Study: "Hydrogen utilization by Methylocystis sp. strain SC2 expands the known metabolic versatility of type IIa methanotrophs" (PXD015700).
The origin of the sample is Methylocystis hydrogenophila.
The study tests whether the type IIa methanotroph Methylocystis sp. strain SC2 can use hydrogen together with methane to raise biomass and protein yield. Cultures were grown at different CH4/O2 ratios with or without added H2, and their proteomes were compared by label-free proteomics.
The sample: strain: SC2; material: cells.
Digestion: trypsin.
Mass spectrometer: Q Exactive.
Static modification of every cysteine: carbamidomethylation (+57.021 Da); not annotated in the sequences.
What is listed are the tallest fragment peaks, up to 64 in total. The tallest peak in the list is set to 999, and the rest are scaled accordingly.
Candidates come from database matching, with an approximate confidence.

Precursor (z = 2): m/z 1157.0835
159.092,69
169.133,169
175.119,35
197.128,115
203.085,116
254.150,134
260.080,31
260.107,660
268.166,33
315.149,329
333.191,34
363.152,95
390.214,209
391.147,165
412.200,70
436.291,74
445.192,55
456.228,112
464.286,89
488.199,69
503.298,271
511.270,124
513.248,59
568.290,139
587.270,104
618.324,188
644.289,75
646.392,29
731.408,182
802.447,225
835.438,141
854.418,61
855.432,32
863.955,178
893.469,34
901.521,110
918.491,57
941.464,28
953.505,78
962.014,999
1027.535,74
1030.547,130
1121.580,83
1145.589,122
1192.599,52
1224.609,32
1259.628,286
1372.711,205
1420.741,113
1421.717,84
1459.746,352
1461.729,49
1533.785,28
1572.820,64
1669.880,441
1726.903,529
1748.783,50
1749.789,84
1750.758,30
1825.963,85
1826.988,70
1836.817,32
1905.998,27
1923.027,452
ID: MAGMPVGPLSLNDEVALDLGWK
Reliability: 99%
PTMs: none
Formula: C103H165N25O31S2
Mass error: -0.9 ppm
Bonds covered: 19 of 21
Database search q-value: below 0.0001
Matched peaks: y18^2+ at 962.01 | b3 at 260.11 | y16 at 1726.90 | y18 at 1923.03 | y15 at 1669.88 | y13 at 1459.75 | y11 at 1259.63 | y4 at 503.30 | y7 at 802.45 | y3 at 390.21 | y12 at 1372.71 | y5 at 618.32 | y6 at 731.41 | y16^2+ at 863.96 | int PV-CO at 169.13 | b4 at 391.15 | y15^2+ at 835.44 | int PVG at 254.15 | y9 at 1030.55 | y10 at 1145.59 | b2 at 203.09 | int PV at 197.13 | y8 at 901.52 | b6 at 587.27 | a4 at 363.15 | int PVGPL at 464.29 | y17 at 1825.96 | y18-NH3^2+ at 953.51 | b7 at 644.29 | y19^2+ at 1027.54 | immonium W at 159.09 | b5 at 488.20 | y14 at 1572.82 | b9 at 854.42 | y2 at 333.19 | int GPL at 268.17 | y16-NH3^2+ at 855.43 | b10 at 941.46 | y18-NH3 at 1906.00